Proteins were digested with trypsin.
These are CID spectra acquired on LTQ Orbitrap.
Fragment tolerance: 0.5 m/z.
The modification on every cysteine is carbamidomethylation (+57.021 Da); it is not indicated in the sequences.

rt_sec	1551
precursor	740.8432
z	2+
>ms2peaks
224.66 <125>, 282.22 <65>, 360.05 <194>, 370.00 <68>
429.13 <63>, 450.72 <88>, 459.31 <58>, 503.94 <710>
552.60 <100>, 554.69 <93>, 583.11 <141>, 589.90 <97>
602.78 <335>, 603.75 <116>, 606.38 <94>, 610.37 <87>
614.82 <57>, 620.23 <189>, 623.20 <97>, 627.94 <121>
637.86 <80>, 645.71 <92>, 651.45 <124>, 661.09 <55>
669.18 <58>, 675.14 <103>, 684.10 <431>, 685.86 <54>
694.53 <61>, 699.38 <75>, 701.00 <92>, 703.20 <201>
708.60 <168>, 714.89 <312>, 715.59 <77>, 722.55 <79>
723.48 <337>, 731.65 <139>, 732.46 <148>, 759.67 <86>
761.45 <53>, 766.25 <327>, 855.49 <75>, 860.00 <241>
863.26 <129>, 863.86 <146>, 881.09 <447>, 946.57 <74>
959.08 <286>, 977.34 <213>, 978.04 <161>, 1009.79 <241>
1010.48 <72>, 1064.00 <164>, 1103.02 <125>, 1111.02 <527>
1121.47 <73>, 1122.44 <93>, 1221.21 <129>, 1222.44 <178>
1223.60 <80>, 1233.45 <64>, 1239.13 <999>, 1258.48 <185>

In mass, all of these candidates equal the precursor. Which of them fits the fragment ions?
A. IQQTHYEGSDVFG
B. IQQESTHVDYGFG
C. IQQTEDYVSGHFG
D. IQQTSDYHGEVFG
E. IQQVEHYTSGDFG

Option C. b and y ions that find a matching peak: 9 for A, 7 for B, 17 for C, 10 for D and 8 for E.

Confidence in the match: secure, 99%
Fragment assignments:
y3	360.05
b3	370.00
y5	503.94
b5-NH3	583.11
y11^2	620.23
y12^2	684.10
b12^2	703.20
b6	714.89
prec-H2O^2	731.65
y7	766.25
b7-H2O	860.00
y8	881.09
b8-H2O	959.08
b8	977.34
y10	1111.02
b10	1121.47
y11-H2O	1221.21
y11	1239.13
b11	1258.48